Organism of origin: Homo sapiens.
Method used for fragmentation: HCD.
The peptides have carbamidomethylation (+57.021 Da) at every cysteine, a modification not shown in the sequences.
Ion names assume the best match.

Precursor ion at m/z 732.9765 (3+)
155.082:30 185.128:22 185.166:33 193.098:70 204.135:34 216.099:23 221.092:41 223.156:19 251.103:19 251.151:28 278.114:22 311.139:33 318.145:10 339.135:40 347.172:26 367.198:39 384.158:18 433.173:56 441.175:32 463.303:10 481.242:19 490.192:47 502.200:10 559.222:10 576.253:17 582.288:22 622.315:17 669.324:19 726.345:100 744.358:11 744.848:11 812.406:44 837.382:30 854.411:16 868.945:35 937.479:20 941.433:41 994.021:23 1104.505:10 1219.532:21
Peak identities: y2 at 204.135, y3 at 367.198, y4 at 481.242, y5 at 582.288, y6 at 669.324, y7 at 726.345, y8 at 854.411, y9 at 941.433, y10 at 1104.505, y11 at 1219.532, b2 at 221.092, b3 at 384.158, b4 at 441.175, y8-NH3 at 837.382, a2 at 193.098, int GP at 155.082, int SQ at 216.099, int YS at 251.103, int NY at 278.114, int YGP at 318.145, int PGYD at 433.173
Sequence: GYYGYGPGYDYSQGSTNYGK
Chance of being right: 99%
Calculated monoisotopic mass: 2195.9072 Da
Precursor error: +0.2 ppm
Matched intensity: 60%
Protein: Heterogeneous nuclear ribonucleoprotein A/B (HNRNPAB, Q99729)
Species: Homo sapiens
Neutral mass: 2195.908 Da
Order not shown by the fragments: G1-Y2, Y5-Y9, G19-K20